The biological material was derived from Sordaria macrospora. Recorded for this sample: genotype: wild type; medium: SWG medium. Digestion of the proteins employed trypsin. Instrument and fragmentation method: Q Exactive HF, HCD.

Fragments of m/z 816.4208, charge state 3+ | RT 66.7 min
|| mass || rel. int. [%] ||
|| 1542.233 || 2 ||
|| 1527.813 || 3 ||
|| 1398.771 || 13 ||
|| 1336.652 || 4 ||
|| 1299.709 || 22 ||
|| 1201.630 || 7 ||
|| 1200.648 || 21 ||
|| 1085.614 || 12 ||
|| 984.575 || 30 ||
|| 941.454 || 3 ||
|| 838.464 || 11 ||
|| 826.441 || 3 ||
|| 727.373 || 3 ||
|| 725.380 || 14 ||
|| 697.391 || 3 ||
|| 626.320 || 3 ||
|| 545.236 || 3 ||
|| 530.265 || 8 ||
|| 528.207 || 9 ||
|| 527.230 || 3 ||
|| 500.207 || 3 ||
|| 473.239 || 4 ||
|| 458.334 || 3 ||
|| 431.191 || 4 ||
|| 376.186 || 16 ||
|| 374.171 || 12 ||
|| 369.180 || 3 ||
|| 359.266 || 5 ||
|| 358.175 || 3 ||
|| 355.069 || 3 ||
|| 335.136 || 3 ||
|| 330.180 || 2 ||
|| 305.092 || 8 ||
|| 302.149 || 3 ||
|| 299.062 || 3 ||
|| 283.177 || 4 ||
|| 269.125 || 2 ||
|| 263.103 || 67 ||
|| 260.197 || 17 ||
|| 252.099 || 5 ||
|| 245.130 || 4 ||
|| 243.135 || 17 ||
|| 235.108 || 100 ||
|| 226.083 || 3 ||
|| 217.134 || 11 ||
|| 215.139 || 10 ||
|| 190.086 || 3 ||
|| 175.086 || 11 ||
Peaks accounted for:
* 260.20 = y2
* 359.27 = y3
* 458.33 = y4
* 984.58 = y9
* 1085.61 = y10
* 1200.65 = y11
* 1299.71 = y12
* 1398.77 = y13
* 1527.81 = y14
* 263.10 = b2
* 376.19 = b3
* 358.18 = b3-H2O
* 235.11 = a2
* 215.14 = int. LE-CO
* 217.13 = int. PF-CO
* 243.14 = int. LE
* 245.13 = int. PF
* 269.13 = int. NGP
* 283.18 = int. PGK
* 302.15 = int. GPF
* 374.17 = int. PFE
* 431.19 = int. GPFE
* 473.24 = int. PFEV
Assignment: DFLENGPFEVVDTPGKEDVVLK 0.99
Mods: none | Molecular formula: C111H171N25O37 | Theoretical neutral mass: 2446.2268 Da | Mass error: +5.6 ppm | Bond coverage: 11 of 21 | Taxon: Sordaria macrospora